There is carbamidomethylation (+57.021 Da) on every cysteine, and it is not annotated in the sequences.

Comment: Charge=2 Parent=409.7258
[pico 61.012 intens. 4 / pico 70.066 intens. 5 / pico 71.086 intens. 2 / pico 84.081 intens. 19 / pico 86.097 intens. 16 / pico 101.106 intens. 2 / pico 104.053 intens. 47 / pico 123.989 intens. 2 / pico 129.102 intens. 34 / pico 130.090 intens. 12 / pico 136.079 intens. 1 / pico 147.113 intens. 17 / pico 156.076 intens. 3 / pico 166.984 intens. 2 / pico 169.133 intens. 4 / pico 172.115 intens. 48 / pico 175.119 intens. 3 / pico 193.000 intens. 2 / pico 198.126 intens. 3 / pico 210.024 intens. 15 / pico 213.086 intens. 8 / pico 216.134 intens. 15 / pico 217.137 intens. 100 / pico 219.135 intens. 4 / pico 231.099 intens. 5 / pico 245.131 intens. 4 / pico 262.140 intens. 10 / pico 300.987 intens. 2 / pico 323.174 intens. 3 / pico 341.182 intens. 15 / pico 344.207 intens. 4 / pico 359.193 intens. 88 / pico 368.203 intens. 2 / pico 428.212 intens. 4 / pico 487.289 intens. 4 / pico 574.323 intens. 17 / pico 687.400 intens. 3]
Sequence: MISKPDK, probability 99%
PTMs: none
Elemental formula: C35H63N9O11S
Calculated monoisotopic mass: 817.4368 Da
Mass error: +0.3 ppm
Matched intensity: 78%
Backbone bonds with an ion: 6 of 6
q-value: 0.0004
Stretches of unproven order: none
Fragment assignments: 70.066: imm P, 84.081: imm K-NH3, 86.097: imm L/I, 101.106: imm K, 104.053: imm M, 129.102: y(1)-H2O, 147.113: y(1), 198.126: int. SK-H2O, 213.086: int. PD, 216.134: int. SK, 217.137: a(2), 245.131: b(2), 262.140: y(2), 341.182: y(3)-H2O, 344.207: y(6)++, 359.193: y(3), 428.212: int. SKPD, 487.289: y(4), 574.323: y(5), 687.400: y(6)

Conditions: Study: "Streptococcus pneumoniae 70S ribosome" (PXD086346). Sample organism: Streptococcus pneumoniae TIGR4. Sample conditions: strain: TIGR4; material: purified 70S ribosome; genotype: wild type; extract: in-gel trypsin digest, three gel slices. Enzymatic digestion was performed using trypsin. Tandem mass spectra were obtained on Q Exactive HF.